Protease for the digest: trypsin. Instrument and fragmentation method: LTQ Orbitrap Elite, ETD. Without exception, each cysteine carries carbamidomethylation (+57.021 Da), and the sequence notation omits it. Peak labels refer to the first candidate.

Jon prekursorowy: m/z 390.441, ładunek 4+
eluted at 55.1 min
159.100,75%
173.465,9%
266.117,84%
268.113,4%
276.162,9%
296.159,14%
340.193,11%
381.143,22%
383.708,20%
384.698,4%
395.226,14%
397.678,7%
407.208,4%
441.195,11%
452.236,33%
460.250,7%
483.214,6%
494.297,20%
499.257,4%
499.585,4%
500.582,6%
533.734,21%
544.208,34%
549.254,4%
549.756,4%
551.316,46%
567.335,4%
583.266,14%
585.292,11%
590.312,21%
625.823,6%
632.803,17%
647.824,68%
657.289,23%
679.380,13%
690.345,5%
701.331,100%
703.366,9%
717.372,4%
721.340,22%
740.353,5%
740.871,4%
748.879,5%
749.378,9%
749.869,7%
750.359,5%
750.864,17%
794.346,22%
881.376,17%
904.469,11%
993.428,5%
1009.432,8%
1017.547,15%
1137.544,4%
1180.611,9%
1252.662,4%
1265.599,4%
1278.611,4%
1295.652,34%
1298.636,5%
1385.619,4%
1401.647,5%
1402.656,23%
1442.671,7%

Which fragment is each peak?
z1 (159.100), c2 (266.117), z5(2+) (276.162), z2 (296.159), z6(2+) (340.193), c3 (381.143), z7(2+) (383.708), z3 (395.226), c6(2+) (397.678), c7(2+) (441.195), z8(2+) (452.236), z4 (494.297), c9(2+) (533.734), c4 (544.208), z5 (551.316), y5 (567.335), c10(2+) (583.266), z10(2+) (590.312), c11(2+) (632.803), z11(2+) (647.824), c5 (657.289), z6 (679.380), c12(2+) (701.331), z12(2+) (721.340), c6 (794.346), c7 (881.376), z8+H (904.469), c8 (1009.432), z11+H (1295.652), c12 (1401.647)

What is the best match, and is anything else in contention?
TM[Oxidation]DYLHSQGVVHR [99%]

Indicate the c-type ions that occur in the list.
c2, c3, c4, c5, c6, c7, c8, c9, c10, c11 and c12.

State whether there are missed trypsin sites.
No, none.